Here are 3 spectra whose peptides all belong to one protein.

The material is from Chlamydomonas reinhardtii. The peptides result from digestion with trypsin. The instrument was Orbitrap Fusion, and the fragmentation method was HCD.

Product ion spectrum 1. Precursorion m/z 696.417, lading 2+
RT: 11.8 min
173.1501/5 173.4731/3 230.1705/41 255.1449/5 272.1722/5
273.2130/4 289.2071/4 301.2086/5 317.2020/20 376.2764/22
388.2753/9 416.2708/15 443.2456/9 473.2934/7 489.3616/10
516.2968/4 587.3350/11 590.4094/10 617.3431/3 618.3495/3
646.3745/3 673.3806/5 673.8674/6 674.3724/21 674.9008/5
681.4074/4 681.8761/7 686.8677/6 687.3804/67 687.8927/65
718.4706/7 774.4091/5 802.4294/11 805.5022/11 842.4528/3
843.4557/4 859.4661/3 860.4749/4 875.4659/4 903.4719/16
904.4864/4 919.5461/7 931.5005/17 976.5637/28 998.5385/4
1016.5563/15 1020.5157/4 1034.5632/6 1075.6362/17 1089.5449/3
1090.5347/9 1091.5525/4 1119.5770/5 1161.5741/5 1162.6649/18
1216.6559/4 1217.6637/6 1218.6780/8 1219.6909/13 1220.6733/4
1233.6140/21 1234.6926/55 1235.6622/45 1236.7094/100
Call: [+229.1629]-SVGNSQTLK[+229.1629]
Match confidence: 99%
Lower-ranked matches: nothing close
Peaks accounted for:
230.1705 → cleaved tag
289.2071 → a_1
317.2020 → b_1
376.2764 → y_1
388.2753 → a_2
416.2708 → b_2
473.2934 → b_3
489.3616 → y_2
587.3350 → b_4
590.4094 → y_3
646.3745 → a_5
674.3724 → b_5
718.4706 → y_4
802.4294 → b_6
805.5022 → y_5
903.4719 → b_7
919.5461 → y_6
976.5637 → y_7
998.5385 → b_8-H2O
1016.5563 → b_8
1075.6362 → y_8

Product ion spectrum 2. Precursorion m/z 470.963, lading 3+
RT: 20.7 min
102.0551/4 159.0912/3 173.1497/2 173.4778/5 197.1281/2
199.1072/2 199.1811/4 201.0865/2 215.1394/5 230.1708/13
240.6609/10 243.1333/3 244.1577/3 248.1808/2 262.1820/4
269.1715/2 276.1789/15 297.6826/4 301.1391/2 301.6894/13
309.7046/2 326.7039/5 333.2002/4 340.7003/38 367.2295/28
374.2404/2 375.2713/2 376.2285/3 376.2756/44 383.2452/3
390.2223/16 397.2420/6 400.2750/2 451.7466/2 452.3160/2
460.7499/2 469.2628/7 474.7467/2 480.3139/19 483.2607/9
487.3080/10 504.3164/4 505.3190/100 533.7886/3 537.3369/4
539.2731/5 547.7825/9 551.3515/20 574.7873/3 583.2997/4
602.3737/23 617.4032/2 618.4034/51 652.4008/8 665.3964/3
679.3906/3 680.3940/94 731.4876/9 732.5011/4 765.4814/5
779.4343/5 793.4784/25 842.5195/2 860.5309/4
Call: [+229.1629]-HLAEIIEK[+229.1629]
Match confidence: 99%
Lower-ranked matches: nothing close
Peaks accounted for:
102.0551 → E immonium
201.0865 → AE internal
215.1394 → EI-CO internal
230.1708 → cleaved tag
240.6609 → b_2++
243.1333 → EI internal
244.1577 → y_2-H2O++
276.1789 → b_3++
309.7046 → y_3++
340.7003 → b_4++
367.2295 → b_1
376.2756 → y_1
397.2420 → b_5++
452.3160 → a_2
480.3139 → b_2
487.3080 → y_2-H2O
505.3190 → y_2
551.3515 → b_3
618.4034 → y_3
652.4008 → a_4
680.3940 → b_4
731.4876 → y_4
765.4814 → a_5
793.4784 → b_5
842.5195 → y_5-H2O
860.5309 → y_5

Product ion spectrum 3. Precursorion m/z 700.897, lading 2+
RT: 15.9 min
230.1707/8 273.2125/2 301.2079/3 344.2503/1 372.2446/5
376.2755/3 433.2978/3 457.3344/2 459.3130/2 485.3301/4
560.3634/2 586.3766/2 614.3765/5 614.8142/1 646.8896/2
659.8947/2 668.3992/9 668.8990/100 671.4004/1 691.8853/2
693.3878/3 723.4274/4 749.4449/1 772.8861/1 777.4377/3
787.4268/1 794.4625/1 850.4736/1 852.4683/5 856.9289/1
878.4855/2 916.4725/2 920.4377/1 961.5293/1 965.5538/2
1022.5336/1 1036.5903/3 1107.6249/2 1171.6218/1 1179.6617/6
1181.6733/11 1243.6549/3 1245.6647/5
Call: [+229.1629]-AAIEYTM[+15.9949]K[+229.1629]
Match confidence: 99%
Lower-ranked matches: nothing close
Peaks accounted for:
230.1707 → cleaved tag
273.2125 → a_1
301.2079 → b_1
344.2503 → a_2
372.2446 → b_2
376.2755 → y_1
457.3344 → a_3
459.3130 → y_2-CH4SO
485.3301 → b_3
560.3634 → y_3-CH4SO
586.3766 → a_4
614.3765 → b_4
668.8990 → parent-CH4SO++
691.8853 → parent-H2O++
723.4274 → y_4-CH4SO
749.4449 → a_5
777.4377 → b_5
787.4268 → y_4
852.4683 → y_5-CH4SO
878.4855 → b_6
916.4725 → y_5
961.5293 → b_7-CH4SO
965.5538 → y_6-CH4SO
1036.5903 → y_7-CH4SO

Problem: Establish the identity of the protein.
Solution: Uncharacterized protein (CHLRE_07g342200v5, A8ITN7).

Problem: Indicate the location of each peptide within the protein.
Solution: HLAEIIEK (199-206), SVGNSQTLK (227-235), AAIEYTMK (247-254).

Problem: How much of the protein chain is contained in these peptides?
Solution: The coverage comes to 25 of 647 residues, or 4%.